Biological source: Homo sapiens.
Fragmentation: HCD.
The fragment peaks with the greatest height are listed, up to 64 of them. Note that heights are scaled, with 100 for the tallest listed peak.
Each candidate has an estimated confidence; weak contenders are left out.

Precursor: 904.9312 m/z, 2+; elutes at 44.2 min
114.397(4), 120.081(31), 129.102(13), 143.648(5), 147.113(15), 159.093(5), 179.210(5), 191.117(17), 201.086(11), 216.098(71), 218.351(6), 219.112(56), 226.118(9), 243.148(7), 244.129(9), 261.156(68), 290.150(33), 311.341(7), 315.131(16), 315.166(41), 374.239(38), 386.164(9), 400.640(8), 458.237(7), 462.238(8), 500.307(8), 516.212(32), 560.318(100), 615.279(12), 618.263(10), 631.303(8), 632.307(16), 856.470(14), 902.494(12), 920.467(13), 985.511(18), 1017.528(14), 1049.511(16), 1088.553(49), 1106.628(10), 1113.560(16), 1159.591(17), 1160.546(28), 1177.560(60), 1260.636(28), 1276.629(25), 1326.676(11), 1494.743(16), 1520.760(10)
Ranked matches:
1. FAAENVQEM(ox)NVWLNK [99%]
Chemical formula: C80H121N21O25S
Neutral mass: 1807.848 Da
Identified fragments: y4 560.318, y2 261.156, y9 1177.560, b2 219.112, y3 374.239, b3 290.150, b5-17 516.212, Imm-F 120.081, y9-17 1160.546, y10 1276.629, y8-64 985.511, a2 191.117, int. AEN 315.131, y9-64 1113.560, b6 632.307, y8 1049.511, y1 147.113, y7-64 856.470, y1-18 129.102, y7 920.467, b6-17 615.279, y11-64 1326.676, int. AE 201.086, y2-17 244.129, int. AAEN 386.164, Imm-W 159.093